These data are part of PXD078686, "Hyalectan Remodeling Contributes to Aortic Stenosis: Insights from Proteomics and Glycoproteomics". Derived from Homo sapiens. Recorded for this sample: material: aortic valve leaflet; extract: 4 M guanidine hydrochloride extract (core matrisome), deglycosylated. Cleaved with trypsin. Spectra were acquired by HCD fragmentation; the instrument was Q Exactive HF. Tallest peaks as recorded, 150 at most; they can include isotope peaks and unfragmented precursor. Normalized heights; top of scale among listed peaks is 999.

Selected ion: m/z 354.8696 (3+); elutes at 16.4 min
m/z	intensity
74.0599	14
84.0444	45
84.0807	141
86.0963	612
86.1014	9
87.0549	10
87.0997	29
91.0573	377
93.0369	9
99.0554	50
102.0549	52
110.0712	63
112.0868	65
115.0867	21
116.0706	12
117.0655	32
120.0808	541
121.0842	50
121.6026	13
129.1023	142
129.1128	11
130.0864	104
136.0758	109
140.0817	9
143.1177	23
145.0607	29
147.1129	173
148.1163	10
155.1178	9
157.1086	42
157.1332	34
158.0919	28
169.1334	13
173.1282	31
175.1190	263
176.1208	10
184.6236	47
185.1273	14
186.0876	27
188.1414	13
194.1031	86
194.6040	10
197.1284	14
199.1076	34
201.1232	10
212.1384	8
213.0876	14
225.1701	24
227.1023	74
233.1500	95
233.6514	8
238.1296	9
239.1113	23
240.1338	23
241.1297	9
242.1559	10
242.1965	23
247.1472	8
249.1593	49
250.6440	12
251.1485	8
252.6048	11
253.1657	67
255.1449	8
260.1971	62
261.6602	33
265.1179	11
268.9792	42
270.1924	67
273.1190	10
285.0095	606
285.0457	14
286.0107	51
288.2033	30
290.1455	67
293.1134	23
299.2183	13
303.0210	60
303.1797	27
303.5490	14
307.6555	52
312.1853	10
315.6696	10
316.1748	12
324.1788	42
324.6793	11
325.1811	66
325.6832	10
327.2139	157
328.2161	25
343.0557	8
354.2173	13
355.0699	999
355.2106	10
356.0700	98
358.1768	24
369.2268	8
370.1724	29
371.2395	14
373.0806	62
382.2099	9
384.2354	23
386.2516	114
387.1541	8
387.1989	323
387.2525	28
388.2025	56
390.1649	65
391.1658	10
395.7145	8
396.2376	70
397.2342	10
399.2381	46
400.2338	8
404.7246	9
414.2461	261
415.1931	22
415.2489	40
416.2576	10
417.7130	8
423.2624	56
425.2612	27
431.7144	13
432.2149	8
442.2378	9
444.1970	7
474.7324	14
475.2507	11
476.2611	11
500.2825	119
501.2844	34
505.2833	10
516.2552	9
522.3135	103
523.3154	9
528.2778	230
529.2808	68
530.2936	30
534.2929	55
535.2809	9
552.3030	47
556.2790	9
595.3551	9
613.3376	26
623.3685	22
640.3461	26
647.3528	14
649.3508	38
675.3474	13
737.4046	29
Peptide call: RIGSPEYIK (almost certain, 99%)
PTMs: none
Molecular formula: C48H79N13O14
Precursor mass error: +0.0 ppm
Share of listed intensity explained: 32%
Bonds covered: 7 of 8
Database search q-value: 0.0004
Source protein: EGF-like repeat and discoidin I-like domain-containing protein 3 (EDIL3, O43854)
Organism: Homo sapiens
Stretches of unproven order: R1-I2
Peak labels: 147.11 is y1; 74.06 is y1++; 260.20 is y2; 423.26 is y3; 552.30 is y4; 649.35 is y5; 325.18 is y5++; 270.19 is b2; 327.21 is b3; 414.25 is b4; 640.35 is b6; 129.10 is y1-H2O; 130.09 is y1-NH3; 534.29 is y4-H2O; 535.28 is y4-NH3; 316.17 is y5-H2O++; 253.17 is b2-NH3; 396.24 is b4-H2O; 247.15 is b5-H2O++; 129.11 is a1; 242.20 is a2; 299.22 is a3; 386.25 is a4; 390.16 is internal PEY; 84.04 is imm. E-H2O; 84.08 is imm. K-NH3; 86.10 is imm. L/I; 102.05 is imm. E; 112.09 is imm. R-NH3; 136.08 is imm. Y; 87.10 is imm. L/I iso1; 148.12 is y1 iso1; 325.68 is y5++ iso1; 328.22 is b3 iso1; 387.25 is a4 iso1; 391.17 is internal PEY iso1; 415.25 is b4 iso1